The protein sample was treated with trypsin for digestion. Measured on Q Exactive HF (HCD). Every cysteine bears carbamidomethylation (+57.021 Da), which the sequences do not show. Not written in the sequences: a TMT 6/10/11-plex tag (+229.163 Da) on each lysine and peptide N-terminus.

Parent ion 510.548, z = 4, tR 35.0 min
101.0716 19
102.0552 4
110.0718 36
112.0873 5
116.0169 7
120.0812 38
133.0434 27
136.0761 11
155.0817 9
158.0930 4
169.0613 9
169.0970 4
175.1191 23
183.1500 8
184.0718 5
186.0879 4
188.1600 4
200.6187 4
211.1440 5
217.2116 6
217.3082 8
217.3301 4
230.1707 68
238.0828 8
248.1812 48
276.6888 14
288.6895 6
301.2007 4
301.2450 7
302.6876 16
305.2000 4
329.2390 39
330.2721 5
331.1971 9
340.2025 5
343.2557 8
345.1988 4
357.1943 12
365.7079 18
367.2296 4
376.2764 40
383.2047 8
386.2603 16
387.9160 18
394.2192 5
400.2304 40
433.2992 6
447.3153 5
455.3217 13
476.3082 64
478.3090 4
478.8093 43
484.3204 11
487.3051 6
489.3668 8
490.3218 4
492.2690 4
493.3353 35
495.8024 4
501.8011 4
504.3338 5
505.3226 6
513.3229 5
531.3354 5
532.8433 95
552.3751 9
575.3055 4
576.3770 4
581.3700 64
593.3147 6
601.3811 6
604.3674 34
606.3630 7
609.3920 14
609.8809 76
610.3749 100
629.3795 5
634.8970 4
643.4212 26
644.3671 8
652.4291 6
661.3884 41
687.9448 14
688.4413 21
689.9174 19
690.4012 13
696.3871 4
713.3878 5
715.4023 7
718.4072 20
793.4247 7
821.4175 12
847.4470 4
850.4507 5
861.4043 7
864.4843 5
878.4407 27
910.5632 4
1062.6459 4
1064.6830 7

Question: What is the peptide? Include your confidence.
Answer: VFQGCGPPKPLPAGR [firm, 99%]

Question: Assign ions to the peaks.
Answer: 101.0716 -> imm(Q); 112.0873 -> imm(R-NH3); 120.0812 -> imm(F); 133.0434 -> imm(C(cam)); 155.0817 -> internal GP; 158.0930 -> y1-NH3; 169.0970 -> internal PA; 175.1191 -> y1; 183.1500 -> internal PL-CO; 186.0879 -> internal QG; 200.6187 -> y4++; 211.1440 -> internal PL; 230.1707 -> cleaved tag; 301.2450 -> a1; 329.2390 -> b1; 383.2047 -> y4-NH3; 387.9160 -> y9+++; 400.2304 -> y4; 455.3217 -> internal PK; 476.3082 -> b2; 484.3204 -> y7++; 532.8433 -> y8++; 552.3751 -> internal PPK; 576.3770 -> a3; 581.3700 -> y9++; 604.3674 -> b3; 609.3920 -> internal GPPK; 609.8809 -> y10++; 644.3671 -> b4-NH3; 661.3884 -> b4; 715.4023 -> b9++; 718.4072 -> y12++; 793.4247 -> a5; 821.4175 -> b5; 850.4507 -> a6; 878.4407 -> b6; 1064.6830 -> y8

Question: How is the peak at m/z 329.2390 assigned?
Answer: m/z: 329.2390 | Ion: b1 | Description: the first residue (V), charge 1+

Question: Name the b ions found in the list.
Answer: b1, b2, b3, b4, b5, b6 and b9.

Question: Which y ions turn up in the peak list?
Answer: y1, y4, y7, y8, y9, y10 and y12.